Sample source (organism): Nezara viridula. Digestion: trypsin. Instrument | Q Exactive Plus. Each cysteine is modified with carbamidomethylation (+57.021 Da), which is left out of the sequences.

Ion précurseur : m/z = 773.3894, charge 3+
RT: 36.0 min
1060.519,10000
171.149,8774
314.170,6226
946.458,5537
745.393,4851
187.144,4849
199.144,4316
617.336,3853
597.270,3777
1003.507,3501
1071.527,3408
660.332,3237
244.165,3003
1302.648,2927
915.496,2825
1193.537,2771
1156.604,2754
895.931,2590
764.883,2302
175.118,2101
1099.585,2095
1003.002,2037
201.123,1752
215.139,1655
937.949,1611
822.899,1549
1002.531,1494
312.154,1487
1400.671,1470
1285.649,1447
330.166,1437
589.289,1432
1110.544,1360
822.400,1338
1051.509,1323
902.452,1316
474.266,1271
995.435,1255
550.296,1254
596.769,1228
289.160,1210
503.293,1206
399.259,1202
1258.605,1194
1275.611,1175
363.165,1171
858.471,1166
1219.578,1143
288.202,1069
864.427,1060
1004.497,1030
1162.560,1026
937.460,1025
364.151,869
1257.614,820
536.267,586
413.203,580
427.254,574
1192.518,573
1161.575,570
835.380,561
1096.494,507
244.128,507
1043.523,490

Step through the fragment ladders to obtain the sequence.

Precursor m/z 773.3894, charge 3+, neutral mass 2317.146 Da.

y-ion series, C-terminus onward, starting at 19.018 (water plus a proton):
y1 175.118: +156.100 = R
y2 289.160: +114.042 = N
y4 503.293: +214.133 = possibly L/I + T (order not shown)
y5 617.336: +114.043 = N
y6 745.393: +128.057 = Q
y7 858.471: +113.078 = L/I
y8 915.496: +57.025 = G
y9 1002.531: +87.035 = S
y10 1099.585: +97.054 = P
y11 1156.604: +57.019 = G
y12 1285.649: +129.045 = E
y13 1400.671: +115.022 = D
Step from the last y ion to MH+: 917.48 = a stretch that the mass alone does not identify

In the b series, reading runs from the N-terminus and begins at a proton (1.007):
b2 199.144: +198.137 = maybe V + V
b3 314.170: +115.026 = D
b4 427.254: +113.084 = L/I
b? 1162.560: +735.306 = a stretch that the mass alone does not identify
b? 1219.578: +57.018 = G

Across the two ladders, b 427.254 to the complement of y 1400.671: 491.24 = a stretch that the mass alone does not identify

Reading, N- to C-terminus: {198.137}DL{491.24}DEGPSGLQN{214.133}NR (unresolved stretches are given as masses). Each L may be isoleucine.

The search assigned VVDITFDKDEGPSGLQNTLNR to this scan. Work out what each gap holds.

VV accounts for the 198.137 gap (calc. 198.137).
TFDK accounts for the 491.24 gap (calc. 491.238).
TL accounts for the 214.133 gap (calc. 214.132).
The whole peptide comes to 2317.155 Da, against 2317.146 measured.

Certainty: 99%
Explained peaks:
171.149: a2
175.118: y1
187.144: internal IT-CO
199.144: b2
215.139: internal IT
244.128: internal DK
289.160: y2
312.154: internal DIT-H2O
314.170: b3
330.166: internal DIT
364.151: internal TFD
399.259: a4
427.254: b4
503.293: y4
550.296: y10^2+
617.336: y5
745.393: y6
764.883: y14^2+
822.400: y15^2+
822.899: y15^2+ M+1
858.471: y7
895.931: y16^2+
915.496: y8
937.460: y17-H2O^2+
937.949: y17-NH3^2+
946.458: y17^2+
1002.531: y9
1003.002: y18^2+
1003.507: y18^2+ M+1
1051.509: y19-H2O^2+
1060.519: y19^2+
1099.585: y10
1156.604: y11
1162.560: b10
1219.578: b11
1285.649: y12
1400.671: y13